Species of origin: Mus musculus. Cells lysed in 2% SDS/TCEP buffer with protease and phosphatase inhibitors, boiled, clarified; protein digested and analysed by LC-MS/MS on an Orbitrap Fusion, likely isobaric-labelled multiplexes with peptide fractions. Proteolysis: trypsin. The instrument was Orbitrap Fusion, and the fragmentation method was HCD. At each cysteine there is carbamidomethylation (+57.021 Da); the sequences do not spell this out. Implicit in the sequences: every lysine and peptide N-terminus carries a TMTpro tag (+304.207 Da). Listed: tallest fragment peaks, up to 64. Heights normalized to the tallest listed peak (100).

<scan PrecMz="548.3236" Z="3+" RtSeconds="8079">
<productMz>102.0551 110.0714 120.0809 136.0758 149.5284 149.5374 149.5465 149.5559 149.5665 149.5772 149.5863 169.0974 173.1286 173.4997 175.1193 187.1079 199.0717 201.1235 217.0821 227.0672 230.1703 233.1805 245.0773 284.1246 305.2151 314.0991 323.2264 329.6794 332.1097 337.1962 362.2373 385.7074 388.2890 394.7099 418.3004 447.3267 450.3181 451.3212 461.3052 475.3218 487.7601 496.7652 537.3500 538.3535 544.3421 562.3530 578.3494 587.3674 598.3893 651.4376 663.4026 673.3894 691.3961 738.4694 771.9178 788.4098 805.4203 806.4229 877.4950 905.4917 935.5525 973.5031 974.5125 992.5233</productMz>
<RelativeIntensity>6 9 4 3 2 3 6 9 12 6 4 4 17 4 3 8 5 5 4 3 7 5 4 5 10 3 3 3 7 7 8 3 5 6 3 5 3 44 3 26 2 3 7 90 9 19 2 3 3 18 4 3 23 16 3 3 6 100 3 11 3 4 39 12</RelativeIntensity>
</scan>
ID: GLSEDVSISK (firm)
PTMs: only the fixed ones; Calculated monoisotopic mass: 1641.9434 Da; Precursor error: +3.4 ppm; Matched intensity: 77%; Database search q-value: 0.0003; Protein: 116 kDa U5 small nuclear ribonucleoprotein component (Eftud2, O08810)
Fragment ions:
immonium E 102.06
int. VS-H2O 169.10
int. LS-CO 173.13
int. VS 187.11
int. SE-H2O 199.07
int. LS 201.12
int. SE 217.08
int. ED-H2O 227.07
int. ED 245.08
intact tag 305.22
int. SED-H2O 314.10
int. SED 332.11
b1 362.24
a2 447.33
y1 451.32
b2 475.32
y2 538.35
b3-H2O 544.34
b3 562.35
y3 651.44
a4 663.40
b4-H2O 673.39
b4 691.40
y4 738.47
b5-H2O 788.41
b5 806.42
a6 877.50
b6 905.49
b7-H2O 974.51
b7 992.52